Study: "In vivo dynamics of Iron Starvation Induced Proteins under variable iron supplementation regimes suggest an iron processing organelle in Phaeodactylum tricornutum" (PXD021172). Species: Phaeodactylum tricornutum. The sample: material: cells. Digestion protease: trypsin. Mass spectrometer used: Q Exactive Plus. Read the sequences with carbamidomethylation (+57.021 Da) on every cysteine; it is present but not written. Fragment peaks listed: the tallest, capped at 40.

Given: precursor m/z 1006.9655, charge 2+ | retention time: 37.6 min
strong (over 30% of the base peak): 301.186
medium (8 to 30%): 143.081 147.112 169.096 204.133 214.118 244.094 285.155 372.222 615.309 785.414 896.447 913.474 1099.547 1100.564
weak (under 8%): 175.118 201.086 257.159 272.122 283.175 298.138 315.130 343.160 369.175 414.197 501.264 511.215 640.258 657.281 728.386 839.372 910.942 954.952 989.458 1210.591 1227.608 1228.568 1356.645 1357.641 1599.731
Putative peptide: AAAAENEEQWQGLNEAPGK (firm)
PTMs: none | Molecular formula: C85H129N25O32 | Calculated mass: 2011.9235 Da | Precursor error: -3.5 ppm | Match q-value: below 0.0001 | Source protein: Gelsolin-like domain-containing protein (PTTT1_LOCUS46913, A0A8J9TX63)
Interpreted peaks:
- 143.081: b2
- 147.112: y1
- 169.096: internal-AP
- 201.086: internal-AE
- 204.133: y2
- 214.118: b3
- 257.159: a4
- 272.122: internal-AAE
- 283.175: y3-H2O
- 285.155: b4
- 298.138: internal-EAP
- 301.186: y3
- 315.130: internal-AEN
- 343.160: internal-AAAE
- 372.222: y4
- 414.197: b5
- 501.264: y5
- 511.215: b6-NH3
- 615.309: y6
- 640.258: b7-NH3
- 657.281: b7
- 728.386: y7
- 785.414: y8
- 896.447: y9-NH3
- 913.474: y9
- 1099.547: y10
- 1227.608: y11
- 1356.645: y12
- 1357.641: y12 M+1
- 1599.731: y14